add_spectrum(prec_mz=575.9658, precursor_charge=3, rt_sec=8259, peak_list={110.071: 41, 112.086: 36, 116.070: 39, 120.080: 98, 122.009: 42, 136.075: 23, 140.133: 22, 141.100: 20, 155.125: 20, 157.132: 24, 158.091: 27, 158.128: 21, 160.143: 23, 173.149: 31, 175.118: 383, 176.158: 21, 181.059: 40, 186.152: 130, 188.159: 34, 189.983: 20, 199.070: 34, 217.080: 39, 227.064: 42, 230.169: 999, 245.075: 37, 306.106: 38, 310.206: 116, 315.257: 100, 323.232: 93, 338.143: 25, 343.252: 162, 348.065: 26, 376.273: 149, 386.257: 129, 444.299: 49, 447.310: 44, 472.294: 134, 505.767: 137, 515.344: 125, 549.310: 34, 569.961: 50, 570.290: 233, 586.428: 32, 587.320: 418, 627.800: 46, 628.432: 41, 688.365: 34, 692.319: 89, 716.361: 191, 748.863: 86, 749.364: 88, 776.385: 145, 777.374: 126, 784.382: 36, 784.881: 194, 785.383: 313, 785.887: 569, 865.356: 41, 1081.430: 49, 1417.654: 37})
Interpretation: [TMT6plex]-LEDEC[Methylthio]SELK[TMT6plex]R
Conf.: secure, 99%
Mods: a TMT 6/10/11-plex tag on the N-terminus, methylthio (MMTS) blocking on C5 and a TMT 6/10/11-plex tag on K9 | Calculated monoisotopic mass: 1724.8843 Da | Explained intensity: 56%
Ions assigned: y1 at 175.118 | y3²⁺ at 323.232 | y6²⁺ at 505.767 | y7²⁺ at 570.290 | y8²⁺ at 627.800 | y9²⁺ at 692.319 | b1 at 343.252 | b2 at 472.294 | b3 at 587.320 | b4 at 716.361 | b5 at 865.356 | b7 at 1081.430 | b9²⁺ at 776.385 | y1-NH3 at 158.091 | y2-NH3 at 515.344 | y3-NH3 at 628.432 | a1 at 315.257 | a2 at 444.299 | a4 at 688.365 | precursor-H2O³⁺ at 569.961 | immonium R-NH3 at 112.086 | intact tag at 230.169

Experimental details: Species listed for the study: Mus musculus and Rattus norvegicus. The peptides come from proteins digested with trypsin. Recorded on Q Exactive HF.